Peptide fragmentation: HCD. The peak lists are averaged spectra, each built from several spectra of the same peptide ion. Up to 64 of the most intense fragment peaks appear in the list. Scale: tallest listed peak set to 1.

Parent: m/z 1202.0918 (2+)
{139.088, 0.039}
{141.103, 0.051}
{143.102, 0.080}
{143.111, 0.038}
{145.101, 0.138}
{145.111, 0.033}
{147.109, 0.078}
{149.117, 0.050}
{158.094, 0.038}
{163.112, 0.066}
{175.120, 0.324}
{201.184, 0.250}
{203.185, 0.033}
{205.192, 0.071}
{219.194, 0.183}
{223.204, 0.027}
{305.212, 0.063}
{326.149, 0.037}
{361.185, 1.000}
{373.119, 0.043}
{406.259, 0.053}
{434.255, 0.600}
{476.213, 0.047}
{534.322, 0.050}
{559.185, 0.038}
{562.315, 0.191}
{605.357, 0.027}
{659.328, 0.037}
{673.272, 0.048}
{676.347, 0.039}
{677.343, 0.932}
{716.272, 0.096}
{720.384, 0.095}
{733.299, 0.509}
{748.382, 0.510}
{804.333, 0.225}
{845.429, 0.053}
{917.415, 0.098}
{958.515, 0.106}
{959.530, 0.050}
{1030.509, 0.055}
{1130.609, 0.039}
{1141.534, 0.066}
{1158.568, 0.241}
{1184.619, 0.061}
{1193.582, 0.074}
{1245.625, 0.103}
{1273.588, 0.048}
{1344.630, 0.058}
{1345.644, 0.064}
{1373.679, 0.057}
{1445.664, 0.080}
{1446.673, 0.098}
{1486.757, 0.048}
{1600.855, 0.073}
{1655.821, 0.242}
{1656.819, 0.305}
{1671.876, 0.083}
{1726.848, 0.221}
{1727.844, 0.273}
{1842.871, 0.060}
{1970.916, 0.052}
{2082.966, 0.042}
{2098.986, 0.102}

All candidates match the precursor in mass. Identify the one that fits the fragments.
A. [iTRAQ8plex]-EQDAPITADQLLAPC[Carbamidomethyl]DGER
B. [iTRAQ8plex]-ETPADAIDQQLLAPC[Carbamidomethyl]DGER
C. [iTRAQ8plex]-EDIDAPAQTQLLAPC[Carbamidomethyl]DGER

Pick A, [iTRAQ8plex]-EQDAPITADQLLAPC[Carbamidomethyl]DGER.

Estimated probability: 99%
Peak annotations: [(175.12, "y1"), (361.19, "y3"), (476.21, "y4"), (733.30, "y6"), (804.33, "y7"), (917.42, "y8"), (1030.51, "y9"), (1158.57, "y10"), (1273.59, "y11"), (1344.63, "y12"), (1445.66, "y13"), (1655.82, "y15"), (1726.85, "y16"), (434.26, "b1"), (562.32, "b2"), (677.34, "b3"), (748.38, "b4"), (845.43, "b5"), (958.52, "b6"), (1130.61, "b8"), (1245.63, "b9"), (1373.68, "b10"), (1486.76, "b11"), (158.09, "y1-NH3"), (716.27, "y6-NH3"), (1141.53, "y10-NH3"), (659.33, "b3-H2O"), (2082.97, "b17-NH3"), (406.26, "a1"), (534.32, "a2"), (720.38, "a4"), (1193.58, "p-NH3++"), (373.12, "internal PC[Carbamidomethyl]D"), (559.19, "internal PC[Carbamidomethyl]DGE"), (305.21, "whole tag"), (959.53, "b6 M+1"), (1345.64, "y12 M+1"), (1446.67, "y13 M+1"), (1656.82, "y15 M+1"), (1727.84, "y16 M+1")]